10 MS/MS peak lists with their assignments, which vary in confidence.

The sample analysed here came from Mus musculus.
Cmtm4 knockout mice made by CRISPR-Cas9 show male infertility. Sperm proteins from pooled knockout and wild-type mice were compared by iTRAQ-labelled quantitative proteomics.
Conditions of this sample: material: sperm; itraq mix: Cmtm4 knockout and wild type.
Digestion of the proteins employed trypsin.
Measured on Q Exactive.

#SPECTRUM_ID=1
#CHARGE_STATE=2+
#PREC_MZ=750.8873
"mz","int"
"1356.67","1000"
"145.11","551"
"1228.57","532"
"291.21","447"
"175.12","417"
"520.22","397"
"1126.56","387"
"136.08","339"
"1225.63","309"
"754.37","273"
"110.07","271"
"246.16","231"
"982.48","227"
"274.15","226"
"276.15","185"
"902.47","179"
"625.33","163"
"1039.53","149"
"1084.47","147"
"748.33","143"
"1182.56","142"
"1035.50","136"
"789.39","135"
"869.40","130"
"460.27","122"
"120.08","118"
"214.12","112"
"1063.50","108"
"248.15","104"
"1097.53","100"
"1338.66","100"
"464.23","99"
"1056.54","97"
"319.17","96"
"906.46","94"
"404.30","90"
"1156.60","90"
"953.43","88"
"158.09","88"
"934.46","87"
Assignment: [iTRAQ4plex]-MVSHLAEEFK[iTRAQ4plex] with a sodium ion in place of a proton (+21.982 Da) (unlocalised) - strong
What each peak is: 110.07 imm(H), 120.08 imm(F), 145.11 intact tag, 248.15 a1, 276.15 b1, 291.21 y1, 789.39 y5, 902.47 y6, 1035.50 a8, 1039.53 y7, 1063.50 b8, 1126.56 y8, 1225.63 y9

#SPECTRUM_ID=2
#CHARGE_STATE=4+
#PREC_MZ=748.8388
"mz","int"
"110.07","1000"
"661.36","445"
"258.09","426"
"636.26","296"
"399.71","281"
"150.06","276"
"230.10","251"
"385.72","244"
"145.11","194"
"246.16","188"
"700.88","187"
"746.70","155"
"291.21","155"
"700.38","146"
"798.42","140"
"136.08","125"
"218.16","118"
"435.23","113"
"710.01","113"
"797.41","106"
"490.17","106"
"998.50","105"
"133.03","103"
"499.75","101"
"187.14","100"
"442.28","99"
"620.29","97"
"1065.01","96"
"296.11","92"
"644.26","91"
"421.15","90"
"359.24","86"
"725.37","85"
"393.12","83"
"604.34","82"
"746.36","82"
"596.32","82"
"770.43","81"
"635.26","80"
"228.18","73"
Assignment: [iTRAQ4plex]-TLTSGGHAEHEGK[iTRAQ4plex]PYC[Carbamidomethyl]NHPC[Carbamidomethyl]YSAM - strong
Modified residues: an iTRAQ 4-plex tag on the N-terminus, an iTRAQ 4-plex tag on K13, carbamidomethylation on C16 and carbamidomethylation on C20
Molecular formula: C121[13C]6H190N36[15N]2O40S3
Bonds covered: 10 of 23
Residues whose order the peaks leave open: T3-G5, H10-K13, P14-N17, H18-A23
What each peak is: 110.07 imm(H), 136.08 imm(Y), 145.11 intact tag, 150.06 y1, 218.16 a1, 230.10 internal PC[Carbamidomethyl]-28, 246.16 b1, 258.09 internal PC[Carbamidomethyl], 359.24 b2, 399.71 b7^2, 421.15 internal PYC[Carbamidomethyl], 435.23 b8^2, 442.28 b3-18, 499.75 b9^2, 596.32 internal HEGK[iTRAQ4plex], 604.34 b5, 661.36 b6, 710.01 b17^3, 770.43 a7, 797.41 b13^2, 798.42 b7, 998.50 b9

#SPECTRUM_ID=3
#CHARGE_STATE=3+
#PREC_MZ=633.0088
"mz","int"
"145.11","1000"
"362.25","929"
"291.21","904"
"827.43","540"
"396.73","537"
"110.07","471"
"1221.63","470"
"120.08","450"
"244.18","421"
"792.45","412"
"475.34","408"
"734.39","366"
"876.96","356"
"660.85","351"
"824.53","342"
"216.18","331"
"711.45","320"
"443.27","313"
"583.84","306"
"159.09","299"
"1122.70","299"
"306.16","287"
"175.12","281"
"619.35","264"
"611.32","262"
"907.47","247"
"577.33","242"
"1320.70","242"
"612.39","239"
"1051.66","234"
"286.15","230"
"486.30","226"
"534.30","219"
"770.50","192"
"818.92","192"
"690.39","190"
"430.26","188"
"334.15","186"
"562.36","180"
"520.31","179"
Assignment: unknown

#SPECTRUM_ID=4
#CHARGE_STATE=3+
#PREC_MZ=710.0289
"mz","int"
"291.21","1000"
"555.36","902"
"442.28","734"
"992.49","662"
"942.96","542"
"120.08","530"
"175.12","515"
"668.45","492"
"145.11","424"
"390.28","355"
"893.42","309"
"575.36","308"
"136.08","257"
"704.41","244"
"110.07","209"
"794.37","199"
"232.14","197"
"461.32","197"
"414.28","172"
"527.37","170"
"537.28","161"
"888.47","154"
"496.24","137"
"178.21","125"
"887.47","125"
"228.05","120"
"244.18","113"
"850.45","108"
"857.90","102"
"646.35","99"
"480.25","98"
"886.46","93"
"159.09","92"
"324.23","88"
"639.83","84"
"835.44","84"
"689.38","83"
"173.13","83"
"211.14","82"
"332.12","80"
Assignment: [iTRAQ4plex]-VVATNLNAAEEALEAYQR and a sodium ion in place of a proton (+21.982 Da), position not fixed by the fragments - very weak
What each peak is: 136.08 imm(Y), 145.11 intact tag, 175.12 y1, 244.18 b1, 414.28 b3, 537.28 y4, 850.45 y7, 857.90 y15^2, 893.42 y16^2, 942.96 y17^2

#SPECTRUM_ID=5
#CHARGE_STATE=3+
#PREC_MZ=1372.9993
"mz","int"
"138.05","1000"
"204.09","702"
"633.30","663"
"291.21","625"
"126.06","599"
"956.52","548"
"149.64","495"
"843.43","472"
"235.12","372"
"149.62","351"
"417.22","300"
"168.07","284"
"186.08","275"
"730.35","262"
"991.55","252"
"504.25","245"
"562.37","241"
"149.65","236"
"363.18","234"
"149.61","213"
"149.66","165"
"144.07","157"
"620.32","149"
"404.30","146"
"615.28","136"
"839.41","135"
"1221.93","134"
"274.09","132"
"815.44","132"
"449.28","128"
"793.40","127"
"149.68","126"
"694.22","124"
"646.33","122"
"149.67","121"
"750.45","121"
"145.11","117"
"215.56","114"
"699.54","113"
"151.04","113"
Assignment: [iTRAQ4plex]-SGGASEPLLPHQ[Deamidated]PSLETQLYC[Carbamidomethyl]GQAEGGSEGPSTSGTLK[iTRAQ4plex] - very weak or [iTRAQ4plex]-SGGASEPLLPHQPSLETQ[Deamidated]LYC[Carbamidomethyl]GQAEGGSEGPSTSGTLK[iTRAQ4plex] - very weak or [iTRAQ4plex]-SGGASEPLLPHQPSLETQLYC[Carbamidomethyl]GQ[Deamidated]AEGGSEGPSTSGTLK[iTRAQ4plex] - very weak or [iTRAQ4plex]-SGGASEPLLPHQPSLETQLYC[Carbamidomethyl]GQAEGGSEGPSTSGTLK[iTRAQ4plex] with an M+1 precursor - very weak
A deamidated peptide is hard to tell from a heavier isotope of the unmodified one.
What each peak is for the first candidate: 145.11 intact tag, 291.21 y1, 404.30 y2, 417.22 b4, 504.25 b5, 562.37 y4, 615.28 b6-18, 633.30 b6, 730.35 b7, 750.45 y6, 815.44 a8, 843.43 b8, 956.52 b9, 991.55 y9

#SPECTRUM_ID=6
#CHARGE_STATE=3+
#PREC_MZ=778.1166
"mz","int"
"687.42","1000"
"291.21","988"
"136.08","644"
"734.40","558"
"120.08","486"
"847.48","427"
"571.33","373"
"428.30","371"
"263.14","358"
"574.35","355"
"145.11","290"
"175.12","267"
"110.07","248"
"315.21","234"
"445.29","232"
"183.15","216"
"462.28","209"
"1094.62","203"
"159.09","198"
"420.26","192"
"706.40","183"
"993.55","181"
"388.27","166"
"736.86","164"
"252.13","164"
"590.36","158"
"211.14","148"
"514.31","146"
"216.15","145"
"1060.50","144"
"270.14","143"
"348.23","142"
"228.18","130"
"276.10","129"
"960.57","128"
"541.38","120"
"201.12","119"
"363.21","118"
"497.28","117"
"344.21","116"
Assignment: [iTRAQ4plex]-ALNAGYILN[Deamidated]GLTVSIPGLEK[iTRAQ4plex] - strong
Modified residues: an iTRAQ 4-plex tag on the N-terminus, deamidation on N9 and an iTRAQ 4-plex tag on K20
Molecular formula: C101[13C]6H178N24[15N]2O31
Bonds covered: 10 of 19
Residues whose order the peaks leave open: L2-A4, N9-I15, G17-L18
What each peak is: 136.08 imm(Y), 145.11 intact tag, 183.15 internal IP-28, 201.12 internal TV, 211.14 internal IP, 216.15 b1, 291.21 y1, 344.21 y5^2, 420.26 y2, 497.28 b4-17, 514.31 b4, 571.33 b5, 590.36 y4, 687.42 y5, 706.40 a6, 734.40 b6, 847.48 b7, 960.57 b8, 993.55 y18-18^2

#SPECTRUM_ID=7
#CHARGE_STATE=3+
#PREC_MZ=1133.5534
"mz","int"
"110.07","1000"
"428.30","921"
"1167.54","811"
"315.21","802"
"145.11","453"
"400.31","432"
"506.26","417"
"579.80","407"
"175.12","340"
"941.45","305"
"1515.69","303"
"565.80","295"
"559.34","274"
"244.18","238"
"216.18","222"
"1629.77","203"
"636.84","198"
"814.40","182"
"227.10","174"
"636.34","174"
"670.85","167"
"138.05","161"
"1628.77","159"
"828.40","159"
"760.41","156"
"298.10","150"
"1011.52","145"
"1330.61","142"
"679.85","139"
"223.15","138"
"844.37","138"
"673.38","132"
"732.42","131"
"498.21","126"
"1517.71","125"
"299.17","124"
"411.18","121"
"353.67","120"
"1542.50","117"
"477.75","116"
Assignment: [iTRAQ4plex]-VALMGGSHGGFLSC[Carbamidomethyl]HLIGQYPETYSAC[Carbamidomethyl]IAR with an M+2 precursor - very strong
Modified residues: an iTRAQ 4-plex tag on the N-terminus, carbamidomethylation on C14 and carbamidomethylation on C27
Molecular formula: C146[13C]3H230N41[15N]O43S3
Bonds covered: 18 of 29
Residues whose order the peaks leave open: H8-G9, C14-H15, G18-Q19, P21-E22, T23-A29
What each peak is: 110.07 imm(H), 145.11 intact tag, 175.12 y1, 216.18 a1, 227.10 internal PE, 244.18 b1, 298.10 internal C[Carbamidomethyl]H, 299.17 internal IGQ, 315.21 b2, 400.31 a3, 411.18 internal C[Carbamidomethyl]HL, 428.30 b3, 477.75 b9^2, 498.21 internal LSC[Carbamidomethyl]H, 506.26 b10^2, 559.34 b4, 579.80 b11^2, 636.34 b12^2, 636.84 b12^2 isotope, 670.85 b13-18^2, 673.38 b6, 679.85 b13^2, 732.42 a7, 760.41 b7, 828.40 b15^2, 941.45 y8, 1011.52 b10, 1167.54 y10, 1330.61 y11, 1515.69 y13, 1628.77 y14, 1629.77 y14 isotope

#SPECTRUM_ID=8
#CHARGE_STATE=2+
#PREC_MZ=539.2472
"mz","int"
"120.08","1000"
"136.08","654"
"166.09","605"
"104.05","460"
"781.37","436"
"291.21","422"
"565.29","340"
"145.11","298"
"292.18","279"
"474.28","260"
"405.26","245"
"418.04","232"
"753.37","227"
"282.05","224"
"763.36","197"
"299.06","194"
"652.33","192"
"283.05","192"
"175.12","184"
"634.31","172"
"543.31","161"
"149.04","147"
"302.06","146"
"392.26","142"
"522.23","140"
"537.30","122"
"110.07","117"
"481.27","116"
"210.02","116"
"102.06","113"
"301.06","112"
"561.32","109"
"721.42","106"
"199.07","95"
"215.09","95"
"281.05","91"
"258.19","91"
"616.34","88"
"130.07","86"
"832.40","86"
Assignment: [iTRAQ4plex]-FLC[Carbamidomethyl]SEMF - very strong
Modified residues: an iTRAQ 4-plex tag on the N-terminus and carbamidomethylation on C3
Molecular formula: C46[13C]3H72N9[15N]O13S2
Bonds covered: 6 of 6
Residues whose order the peaks leave open: none
What each peak is: 102.06 imm(E), 104.05 imm(M), 120.08 imm(F), 145.11 intact tag, 166.09 y1, 292.18 b1, 405.26 b2, 537.30 a3, 565.29 b3, 634.31 b4-18, 652.33 b4, 753.37 a5, 763.36 b5-18, 781.37 b5

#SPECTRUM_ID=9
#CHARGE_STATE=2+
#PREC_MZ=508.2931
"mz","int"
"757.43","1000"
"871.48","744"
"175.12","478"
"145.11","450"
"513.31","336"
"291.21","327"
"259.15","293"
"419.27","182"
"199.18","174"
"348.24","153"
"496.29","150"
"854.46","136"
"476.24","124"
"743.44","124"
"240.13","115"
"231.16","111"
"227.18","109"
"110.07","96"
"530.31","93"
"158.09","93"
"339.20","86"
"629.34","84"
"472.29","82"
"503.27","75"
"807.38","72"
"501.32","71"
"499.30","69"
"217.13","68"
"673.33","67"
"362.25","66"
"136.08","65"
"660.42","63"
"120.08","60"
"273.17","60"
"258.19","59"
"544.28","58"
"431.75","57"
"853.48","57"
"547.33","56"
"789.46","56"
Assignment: no reliable match

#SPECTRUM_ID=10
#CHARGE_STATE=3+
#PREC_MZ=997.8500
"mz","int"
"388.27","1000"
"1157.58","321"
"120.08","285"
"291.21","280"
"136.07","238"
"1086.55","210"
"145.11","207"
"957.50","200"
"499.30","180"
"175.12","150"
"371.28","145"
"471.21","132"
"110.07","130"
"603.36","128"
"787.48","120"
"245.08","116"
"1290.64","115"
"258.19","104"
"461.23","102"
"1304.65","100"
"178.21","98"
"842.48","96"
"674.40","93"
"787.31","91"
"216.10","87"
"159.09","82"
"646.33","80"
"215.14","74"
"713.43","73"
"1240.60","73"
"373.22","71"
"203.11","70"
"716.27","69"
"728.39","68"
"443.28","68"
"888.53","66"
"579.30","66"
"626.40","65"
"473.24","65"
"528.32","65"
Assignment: [iTRAQ4plex]-LLPSASEDEAFYSVASQYTLASQPK[iTRAQ4plex] with an M+1 precursor - very strong
Modified residues: an iTRAQ 4-plex tag on the N-terminus and an iTRAQ 4-plex tag on K25
Molecular formula: C129[13C]6H208N30[15N]2O44
Bonds covered: 15 of 24
Residues whose order the peaks leave open: P3-A5, Y12-Y18, S22-Q23
What each peak is: 120.08 imm(F), 136.07 imm(Y), 145.11 intact tag, 215.14 internal TL, 216.10 internal SQ, 245.08 internal ED, 258.19 b1, 291.21 y1, 371.28 b2, 388.27 y2, 499.30 y3-17, 603.36 y4, 626.40 b5, 674.40 y5, 713.43 b6, 787.48 y6, 842.48 b7, 888.53 y7, 957.50 b8, 1086.55 b9, 1157.58 b10, 1304.65 b11